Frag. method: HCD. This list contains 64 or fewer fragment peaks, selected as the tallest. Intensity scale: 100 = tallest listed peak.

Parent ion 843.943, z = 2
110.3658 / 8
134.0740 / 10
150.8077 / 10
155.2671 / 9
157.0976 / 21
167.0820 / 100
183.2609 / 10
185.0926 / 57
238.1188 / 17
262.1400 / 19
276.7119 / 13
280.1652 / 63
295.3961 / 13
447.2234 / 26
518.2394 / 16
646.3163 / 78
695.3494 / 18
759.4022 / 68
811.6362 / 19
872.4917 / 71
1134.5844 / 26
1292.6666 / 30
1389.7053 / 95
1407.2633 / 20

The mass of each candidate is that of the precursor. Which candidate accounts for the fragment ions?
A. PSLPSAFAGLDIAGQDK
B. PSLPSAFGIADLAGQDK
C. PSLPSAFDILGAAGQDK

PSLPSAFDILGAAGQDK (C).

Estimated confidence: confident
Ion assignments: a2 at 157.0976, b2-H2O at 167.0820, b2 at 185.0926, y2 at 262.1400, b3-H2O at 280.1652, y4 at 447.2234, y7 at 646.3163, y14²⁺ at 695.3494, y8 at 759.4022, y9 at 872.4917, y11 at 1134.5844, y13 at 1292.6666, y14 at 1389.7053